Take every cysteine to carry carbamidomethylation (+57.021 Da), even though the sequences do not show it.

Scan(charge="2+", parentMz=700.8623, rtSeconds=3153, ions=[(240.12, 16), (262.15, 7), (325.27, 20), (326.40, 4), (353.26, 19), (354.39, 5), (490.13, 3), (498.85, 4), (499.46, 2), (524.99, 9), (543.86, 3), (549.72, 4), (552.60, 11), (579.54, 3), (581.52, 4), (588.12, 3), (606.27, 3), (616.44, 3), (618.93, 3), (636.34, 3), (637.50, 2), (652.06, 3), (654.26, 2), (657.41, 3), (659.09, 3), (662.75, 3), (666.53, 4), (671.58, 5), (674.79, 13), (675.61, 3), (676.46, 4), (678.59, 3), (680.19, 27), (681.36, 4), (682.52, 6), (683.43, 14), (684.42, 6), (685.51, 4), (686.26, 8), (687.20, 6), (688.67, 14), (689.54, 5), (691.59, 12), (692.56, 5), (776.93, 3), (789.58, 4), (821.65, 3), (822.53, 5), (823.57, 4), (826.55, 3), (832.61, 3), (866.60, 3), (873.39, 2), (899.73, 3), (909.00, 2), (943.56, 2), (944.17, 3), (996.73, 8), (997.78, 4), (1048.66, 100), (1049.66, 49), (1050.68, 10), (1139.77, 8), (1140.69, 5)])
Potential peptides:
  PAAIPEGQFIDSR: very high, 99%
Molecular formula: C62H97N17O20 | Calculated monoisotopic mass: 1399.7096 Da | Bond coverage: 5 of 12 | Measured neutral mass: 1399.710 Da | Termini: one end was not made by the enzyme | Residues the ladder does not order: P1-A3, P5-E6, Q8-D11, S12-R13
Fragment matches: y2 +SR at 262.15, y7 at 822.53, y9 +PE at 1048.66, y9^2+ at 524.99, b3 +PAA at 240.12, b4 +I at 353.26, b6 +PE at 579.54, b7 +G at 636.34, b11 at 1139.77, a4 at 325.27, parent-H2O^2+ at 691.59, b4 isotope at 354.39, y9 isotope at 1049.66, b11 isotope at 1140.69

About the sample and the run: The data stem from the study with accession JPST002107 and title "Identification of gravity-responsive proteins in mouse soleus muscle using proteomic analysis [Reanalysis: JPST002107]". Sample from Mus musculus. Sample details: strain: C57BL/6J; material: soleus muscle; treatment: hindlimb unloading. Proteolytic enzyme: trypsin. What were the spectra measured on? LTQ Orbitrap Elite. MS2 resolution: low (0.5 m/z tolerance).